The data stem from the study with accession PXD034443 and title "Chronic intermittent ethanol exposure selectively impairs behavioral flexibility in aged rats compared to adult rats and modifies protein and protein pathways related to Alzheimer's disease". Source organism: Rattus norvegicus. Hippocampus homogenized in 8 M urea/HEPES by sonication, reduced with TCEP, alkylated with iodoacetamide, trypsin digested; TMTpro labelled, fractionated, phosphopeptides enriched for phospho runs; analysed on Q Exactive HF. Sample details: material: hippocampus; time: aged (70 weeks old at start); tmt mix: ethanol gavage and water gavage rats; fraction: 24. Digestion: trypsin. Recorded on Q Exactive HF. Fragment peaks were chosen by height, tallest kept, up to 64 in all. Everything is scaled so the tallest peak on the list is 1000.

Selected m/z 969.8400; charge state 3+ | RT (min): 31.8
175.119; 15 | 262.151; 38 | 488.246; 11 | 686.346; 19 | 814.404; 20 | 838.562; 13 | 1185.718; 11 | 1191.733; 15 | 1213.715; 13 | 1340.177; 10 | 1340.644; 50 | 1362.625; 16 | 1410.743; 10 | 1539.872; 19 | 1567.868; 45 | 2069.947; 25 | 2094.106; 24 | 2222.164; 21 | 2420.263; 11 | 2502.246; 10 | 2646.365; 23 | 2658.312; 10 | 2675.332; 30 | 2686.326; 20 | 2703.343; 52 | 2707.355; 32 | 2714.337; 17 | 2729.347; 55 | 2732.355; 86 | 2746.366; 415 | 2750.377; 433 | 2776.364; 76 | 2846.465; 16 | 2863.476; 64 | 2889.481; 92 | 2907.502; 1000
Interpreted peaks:
- y1+ +R, 175.119
- y2+ +S, 262.151
- y4+ +PE, 488.246
- y6+ +PT, 686.346
- y7+ +Q, 814.404
- y12+, 1340.644
- y19+, 2069.947
- y20+ +K[+304.2071], 2502.246
- b2+ +[+304.2071]-TK[+304.2071], 838.562
- b5+ +PQQ, 1191.733
- b9+, 1567.868
- b14+, 2094.106
- b15+ +Q, 2222.164
- b17+ +PT, 2420.263
- b19+ +PE, 2646.365
- a9+, 1539.872
- parent+, 2907.502
Possible identities:
* [+304.2071]-TK[+304.2071]PQQPAGEPATQEQPTPESR + a sodium ion in place of a proton (+21.982 Da) (site open) (about even)
Neutral mass: 2906.498 Da